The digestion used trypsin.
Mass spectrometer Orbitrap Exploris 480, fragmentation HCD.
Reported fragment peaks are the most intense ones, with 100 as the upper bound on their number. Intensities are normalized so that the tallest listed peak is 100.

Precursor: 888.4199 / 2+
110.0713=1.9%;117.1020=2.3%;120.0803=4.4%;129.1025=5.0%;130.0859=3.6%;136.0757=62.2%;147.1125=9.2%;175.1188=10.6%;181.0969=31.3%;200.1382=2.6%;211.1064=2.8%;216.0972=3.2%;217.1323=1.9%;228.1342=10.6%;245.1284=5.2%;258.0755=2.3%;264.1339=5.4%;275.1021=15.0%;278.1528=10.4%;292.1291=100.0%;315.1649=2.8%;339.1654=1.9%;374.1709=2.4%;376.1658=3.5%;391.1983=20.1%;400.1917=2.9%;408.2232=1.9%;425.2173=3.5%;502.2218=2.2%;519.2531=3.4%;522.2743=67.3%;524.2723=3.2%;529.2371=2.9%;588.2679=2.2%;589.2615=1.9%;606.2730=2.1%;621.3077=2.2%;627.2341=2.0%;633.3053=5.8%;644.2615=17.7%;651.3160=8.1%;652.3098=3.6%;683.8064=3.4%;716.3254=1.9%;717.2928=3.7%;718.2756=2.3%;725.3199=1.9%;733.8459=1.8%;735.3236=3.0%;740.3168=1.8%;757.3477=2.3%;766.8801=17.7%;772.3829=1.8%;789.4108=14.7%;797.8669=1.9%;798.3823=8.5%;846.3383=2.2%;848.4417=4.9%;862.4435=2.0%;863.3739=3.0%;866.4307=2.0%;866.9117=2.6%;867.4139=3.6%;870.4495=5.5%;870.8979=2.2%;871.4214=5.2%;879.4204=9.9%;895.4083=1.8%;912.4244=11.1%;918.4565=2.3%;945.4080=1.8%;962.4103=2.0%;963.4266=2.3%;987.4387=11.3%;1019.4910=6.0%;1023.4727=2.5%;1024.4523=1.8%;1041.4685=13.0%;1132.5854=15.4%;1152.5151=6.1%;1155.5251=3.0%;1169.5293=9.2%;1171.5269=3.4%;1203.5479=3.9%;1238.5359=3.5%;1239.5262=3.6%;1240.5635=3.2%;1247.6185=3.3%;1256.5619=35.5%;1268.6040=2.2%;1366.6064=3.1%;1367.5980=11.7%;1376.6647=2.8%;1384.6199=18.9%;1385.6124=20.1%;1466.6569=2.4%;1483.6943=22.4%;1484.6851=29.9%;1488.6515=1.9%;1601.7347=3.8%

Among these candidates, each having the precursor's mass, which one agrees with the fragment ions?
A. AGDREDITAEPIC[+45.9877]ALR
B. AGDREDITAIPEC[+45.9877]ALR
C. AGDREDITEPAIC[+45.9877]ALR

AGDREDITEPAIC[+45.9877]ALR, labeled C. Per candidate, the matched b and y ions number 15 for A, 14 for B and 17 for C.

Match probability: 90%
Identified fragments: 175.1188 y1, 216.0972 a3, 400.1917 b4, 529.2371 b5, 627.2341 b6-NH3, 644.2615 b6, 740.3168 b7-NH3, 757.3477 b7, 766.8801 y13++, 772.3829 y7-NH3, 789.4108 y7, 879.4204 prec-H2O++, 918.4565 y8, 987.4387 b9, 1019.4910 y9, 1132.5854 y10, 1155.5251 b11, 1247.6185 y11, 1268.6040 b12, 1376.6647 y12, 1488.6515 b14, 1601.7347 b15
Another precursor seems to contribute: YQVQSQENFEPFMK, 2+, precursor 887.91. Ions: 147.1125 y1, 278.1528 y2, 292.1291 b2, 391.1983 b3, 519.2531 b4, 522.2743 y4, 651.3160 y5, 798.3823 y6, 912.4244 y7, 1041.4685 y8, 1169.5293 y9, 1256.5619 y10, 1384.6199 y11, 1483.6943 y12